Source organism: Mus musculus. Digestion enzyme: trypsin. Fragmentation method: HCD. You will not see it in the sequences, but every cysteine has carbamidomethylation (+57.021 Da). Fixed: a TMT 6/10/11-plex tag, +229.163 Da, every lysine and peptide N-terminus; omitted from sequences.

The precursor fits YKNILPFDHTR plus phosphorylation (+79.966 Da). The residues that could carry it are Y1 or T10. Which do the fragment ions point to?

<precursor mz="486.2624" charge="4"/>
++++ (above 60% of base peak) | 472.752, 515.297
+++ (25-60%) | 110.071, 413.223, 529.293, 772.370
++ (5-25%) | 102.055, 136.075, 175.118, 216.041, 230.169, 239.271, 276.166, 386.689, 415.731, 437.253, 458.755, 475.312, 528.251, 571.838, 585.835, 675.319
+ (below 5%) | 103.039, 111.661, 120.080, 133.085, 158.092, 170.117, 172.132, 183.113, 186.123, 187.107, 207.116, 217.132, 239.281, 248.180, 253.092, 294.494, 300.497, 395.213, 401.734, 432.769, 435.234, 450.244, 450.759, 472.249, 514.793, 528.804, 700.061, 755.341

The site that agrees with b3++ at 472.752, b4++ at 529.293 and y6 at 772.370 is Y1 and not T10. The modified site is Y1, giving Y[+79.9663]KNILPFDHTR.

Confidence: 99%
Identified fragments: imm H at 110.071 | imm F at 120.080 | imm Y at 136.075 | y1-NH3 at 158.092 | y1 at 175.118 | y3++ at 207.116 | imm Y(ph) at 216.041 | whole tag at 230.169 | internal DH at 253.092 | y2 at 276.166 | y6++ at 386.689 | y3-H2O at 395.213 | y3 at 413.223 | b2++ at 415.731 | b3++ at 472.752 | y4 at 528.251 | b4++ at 529.293 | b5++ at 585.835 | y5 at 675.319 | y6-NH3 at 755.341 | y6 at 772.370